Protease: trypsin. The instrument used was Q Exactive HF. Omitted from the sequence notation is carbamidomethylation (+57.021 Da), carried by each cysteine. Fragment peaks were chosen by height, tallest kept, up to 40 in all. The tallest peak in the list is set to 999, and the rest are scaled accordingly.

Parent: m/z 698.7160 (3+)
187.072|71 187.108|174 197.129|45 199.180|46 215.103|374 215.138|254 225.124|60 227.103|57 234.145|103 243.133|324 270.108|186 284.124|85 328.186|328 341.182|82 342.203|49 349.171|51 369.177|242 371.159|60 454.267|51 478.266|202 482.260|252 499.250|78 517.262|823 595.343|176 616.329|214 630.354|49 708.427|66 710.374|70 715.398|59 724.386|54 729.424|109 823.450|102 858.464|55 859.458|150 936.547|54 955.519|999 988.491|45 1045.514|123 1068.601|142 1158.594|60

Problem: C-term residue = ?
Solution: Lysine (K)

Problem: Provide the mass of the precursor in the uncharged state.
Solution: 2093.126 Da, i.e. (m/z − 1.00728) × 3.

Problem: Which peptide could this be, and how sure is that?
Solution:
#1 ELVPGDVIIIGEGSVVPADSK	98%

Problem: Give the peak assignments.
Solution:
m/z 187.072: GE internal
m/z 187.108: SV internal
m/z 197.129: VP internal
m/z 215.103: DV internal
m/z 215.138: a2
m/z 225.124: b2-H2O
m/z 234.145: y2
m/z 243.133: b2
m/z 270.108: PGD internal
m/z 284.124: PAD internal
m/z 328.186: DVI internal
m/z 342.203: b3
m/z 349.171: y3
m/z 369.177: VPGD internal
m/z 478.266: b5-H2O
m/z 482.260: PGDVI internal
m/z 499.250: y5-H2O
m/z 517.262: y5
m/z 595.343: PGDVII internal
m/z 616.329: y6
m/z 710.374: b7
m/z 715.398: y7
m/z 823.450: b8
m/z 859.458: y9
m/z 936.547: b9
m/z 988.491: y10
m/z 1045.514: y11
m/z 1158.594: y12

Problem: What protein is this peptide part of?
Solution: Plasma membrane ATPase (ASPBRDRAFT_131155, A0A1L9UCL1), residues 217 to 237.